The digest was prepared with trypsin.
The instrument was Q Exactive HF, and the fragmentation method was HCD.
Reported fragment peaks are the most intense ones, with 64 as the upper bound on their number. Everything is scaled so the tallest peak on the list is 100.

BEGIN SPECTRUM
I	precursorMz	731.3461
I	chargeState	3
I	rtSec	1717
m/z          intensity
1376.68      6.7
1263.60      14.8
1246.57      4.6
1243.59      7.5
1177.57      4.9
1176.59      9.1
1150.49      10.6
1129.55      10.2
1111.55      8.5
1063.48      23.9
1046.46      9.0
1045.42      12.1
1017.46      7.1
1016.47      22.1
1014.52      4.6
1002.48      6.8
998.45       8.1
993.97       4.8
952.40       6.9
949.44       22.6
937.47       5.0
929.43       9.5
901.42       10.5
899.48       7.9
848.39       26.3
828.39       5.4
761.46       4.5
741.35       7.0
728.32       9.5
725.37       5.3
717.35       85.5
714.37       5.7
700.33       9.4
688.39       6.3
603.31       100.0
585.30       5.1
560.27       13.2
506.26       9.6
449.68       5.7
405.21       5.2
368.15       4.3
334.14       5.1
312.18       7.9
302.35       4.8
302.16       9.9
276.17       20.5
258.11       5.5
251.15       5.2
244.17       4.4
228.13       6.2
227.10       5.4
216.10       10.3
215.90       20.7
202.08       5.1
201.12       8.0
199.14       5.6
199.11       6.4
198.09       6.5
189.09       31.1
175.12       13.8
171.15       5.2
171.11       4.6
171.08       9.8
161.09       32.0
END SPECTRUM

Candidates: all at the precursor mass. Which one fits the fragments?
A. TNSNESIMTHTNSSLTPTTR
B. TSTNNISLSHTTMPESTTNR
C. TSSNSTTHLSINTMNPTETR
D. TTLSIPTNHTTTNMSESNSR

Option C: TSSNSTTHLSINTMNPTETR.

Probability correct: 0.99
Assigned peaks:
161.09	a2+
171.08	b2-H2O+
171.11	PT-CO internal
175.12	y1+
189.09	b2+
198.09	NT-H2O internal
199.11	PT internal
201.12	LS internal
202.08	SN internal
216.10	NT internal
228.13	IN internal
251.15	HL internal
258.11	b3-H2O+
276.17	y2+
302.16	y5++
405.21	y3+
506.26	y4+
585.30	y5-H2O+
603.31	y5+
700.33	y6-NH3+
717.35	y6+
848.39	y7+
929.43	b9+
949.44	y8+
993.97	y18-NH3++
998.45	b10-H2O+
1002.48	y18++
1016.47	b10+
1046.46	y9-NH3+
1063.48	y9+
1111.55	b11-H2O+
1129.55	b11+
1243.59	b12+
1246.57	y11-NH3+
1263.60	y11+
1376.68	y12+